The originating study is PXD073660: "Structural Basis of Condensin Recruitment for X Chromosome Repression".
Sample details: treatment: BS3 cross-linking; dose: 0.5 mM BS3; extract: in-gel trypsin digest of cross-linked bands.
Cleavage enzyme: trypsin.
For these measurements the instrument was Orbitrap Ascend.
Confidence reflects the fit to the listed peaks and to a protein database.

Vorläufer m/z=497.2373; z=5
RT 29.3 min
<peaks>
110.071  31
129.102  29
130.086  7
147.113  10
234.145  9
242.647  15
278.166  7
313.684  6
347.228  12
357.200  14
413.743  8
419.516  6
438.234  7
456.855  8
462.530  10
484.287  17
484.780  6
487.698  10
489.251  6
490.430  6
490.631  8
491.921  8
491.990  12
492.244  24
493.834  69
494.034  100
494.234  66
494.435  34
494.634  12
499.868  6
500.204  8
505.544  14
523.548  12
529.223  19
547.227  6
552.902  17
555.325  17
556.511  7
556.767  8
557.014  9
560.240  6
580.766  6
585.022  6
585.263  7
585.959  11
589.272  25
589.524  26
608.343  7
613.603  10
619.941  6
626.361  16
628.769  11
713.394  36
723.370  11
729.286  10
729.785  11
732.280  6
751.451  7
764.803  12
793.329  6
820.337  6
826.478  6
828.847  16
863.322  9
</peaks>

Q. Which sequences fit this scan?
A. KMEESRDDQHEEAALSAAHLSK (0.99)

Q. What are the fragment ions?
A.
parent-NH3^5 iso1: 494.034
parent-NH3^5: 493.834
parent-NH3^5 iso2: 494.234
y7: 713.394
parent-NH3^5 iso3: 494.435
imm. H: 110.071
y1-H2O: 129.102
b13+++: 529.223
b14+++: 552.902
y5: 555.325
y4: 484.287
b14++: 828.847
y6: 626.361
y4++: 242.647
b12+++: 505.544
y7++: 357.200
y3: 347.228
b10++: 628.769
b11+++: 462.530
y1: 147.113
b8-NH3++: 487.698
y2: 234.145
y8++: 413.743
y1-NH3: 130.086
y5++: 278.166
b14-NH3++: 820.337
b9++: 560.240
y10++: 484.780
b10+++: 419.516
b13++: 793.329
y6++: 313.684
y8: 826.478